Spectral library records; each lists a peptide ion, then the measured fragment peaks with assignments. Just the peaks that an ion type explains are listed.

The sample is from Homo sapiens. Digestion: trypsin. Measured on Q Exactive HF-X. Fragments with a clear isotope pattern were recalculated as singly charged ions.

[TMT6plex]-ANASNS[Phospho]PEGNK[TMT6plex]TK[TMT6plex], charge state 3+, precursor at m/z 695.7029
230.170	999 "intact tag"
273.213	105 "a1"
301.208	140 "b1"
376.276	135 "y1"
387.255	26 "a2"
415.251	120 "b2"
458.292	55 "a3"
477.324	81 "y2"
486.287	98 "b3"
573.319	94 "b4"
687.363	110 "b5"
756.384	347 "b6-H3PO4"
834.581	50 "y3"
1005.646	293 "y5"
1231.743	679 "y7"
1300.764	89 "y8-H3PO4"
1414.807	35 "y9-H3PO4"
1501.838	36 "y10-H3PO4"
1686.918	50 "y12-H3PO4"
Chance of being right: 0.99

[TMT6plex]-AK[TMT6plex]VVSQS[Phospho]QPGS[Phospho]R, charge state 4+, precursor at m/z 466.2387
101.071	77 "imm(Q)"
112.087	68 "imm(R-NH3)"
175.119	128 "y1"
199.611	116 "y4-H3PO4^2"
230.171	999 "intact tag"
248.600	96 "y4^2"
301.162	176 "y3-H3PO4"
301.208	47 "b1"
398.215	685 "y4-H3PO4"
630.471	61 "a2"
658.466	272 "b2"
729.539	239 "a3"
757.534	648 "b3"
828.608	208 "a4"
856.603	783 "b4"
915.640	110 "a5"
925.623	236 "b5-H2O"
943.636	527 "b5"
1071.694	111 "b6"
1140.716	270 "b7-H3PO4"
Chance of being right: 0.98

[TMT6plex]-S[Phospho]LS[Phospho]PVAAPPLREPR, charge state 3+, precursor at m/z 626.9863
175.119	191 "y1"
230.171	205 "intact tag"
255.146	46 "y2-NH3"
268.167	41 "internal PVA"
272.173	999 "y2"
397.170	52 "b1"
412.277	67 "b2-H3PO4"
424.243	47 "y7-NH3^2"
432.757	82 "y7^2"
579.276	178 "b3-H3PO4"
593.343	53 "y11-NH3^2"
676.329	44 "b4-H3PO4"
750.427	33 "y6-NH3"
767.457	48 "y6"
775.398	44 "b5-H3PO4"
847.484	60 "y7-NH3"
864.507	43 "y7"
1006.582	100 "y9"
1271.725	39 "y12-H3PO4"
Chance of being right: 0.99

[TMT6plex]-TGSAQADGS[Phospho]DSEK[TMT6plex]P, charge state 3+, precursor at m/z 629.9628
101.071	102 "imm(Q)"
116.071	244 "y1"
230.171	999 "intact tag"
331.219	37 "b1"
388.240	43 "b2"
447.278	38 "a3"
457.262	102 "b3-H2O"
473.330	245 "y2"
475.273	274 "b3"
518.315	100 "a4"
528.300	120 "b4-H2O"
546.310	453 "b4"
574.342	99 "internal SEK[TMT6plex]"
602.373	61 "y3"
646.374	89 "a5"
674.369	407 "b5"
689.406	79 "y4"
728.380	33 "b6-NH3"
745.407	111 "b6"
860.434	120 "b7"
Chance of being right: 0.95